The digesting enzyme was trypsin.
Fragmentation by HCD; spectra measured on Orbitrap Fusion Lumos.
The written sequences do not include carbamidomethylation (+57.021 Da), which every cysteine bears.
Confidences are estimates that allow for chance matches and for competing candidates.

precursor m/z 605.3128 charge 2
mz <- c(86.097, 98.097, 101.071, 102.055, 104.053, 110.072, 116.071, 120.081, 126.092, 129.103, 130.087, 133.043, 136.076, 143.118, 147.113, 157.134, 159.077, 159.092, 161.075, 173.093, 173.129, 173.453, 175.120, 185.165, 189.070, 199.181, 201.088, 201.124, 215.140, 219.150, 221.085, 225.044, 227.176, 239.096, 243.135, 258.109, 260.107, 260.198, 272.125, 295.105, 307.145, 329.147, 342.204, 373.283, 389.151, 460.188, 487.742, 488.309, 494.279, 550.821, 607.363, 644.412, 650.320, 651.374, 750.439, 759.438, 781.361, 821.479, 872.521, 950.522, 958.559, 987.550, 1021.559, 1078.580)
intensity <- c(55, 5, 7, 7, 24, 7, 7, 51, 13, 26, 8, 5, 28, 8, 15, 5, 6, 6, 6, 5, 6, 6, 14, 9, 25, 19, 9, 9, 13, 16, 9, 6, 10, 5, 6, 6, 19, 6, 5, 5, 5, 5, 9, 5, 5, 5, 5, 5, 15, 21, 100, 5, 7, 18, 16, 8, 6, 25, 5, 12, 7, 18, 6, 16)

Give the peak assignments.
86.097: L/I immonium, 102.055: E immonium, 104.053: M immonium, 129.103: y(1)-H2O, 130.087: y(1)-NH3, 136.076: Y immonium, 147.113: y(1), 161.075: a(2), 189.070: b(2), 258.109: int. GAE, 260.107: b(3), 260.198: y(2), 272.125: int. AEA, 329.147: int. GAEA, 342.204: int. DLL, 373.283: y(3), 389.151: b(4), 460.188: b(5), 488.309: y(4), 651.374: y(5), 750.439: y(6), 821.479: y(7), 950.522: y(8), 1021.559: y(9), 1078.580: y(10)

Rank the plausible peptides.
1. MGAEAVYDLLK - 99%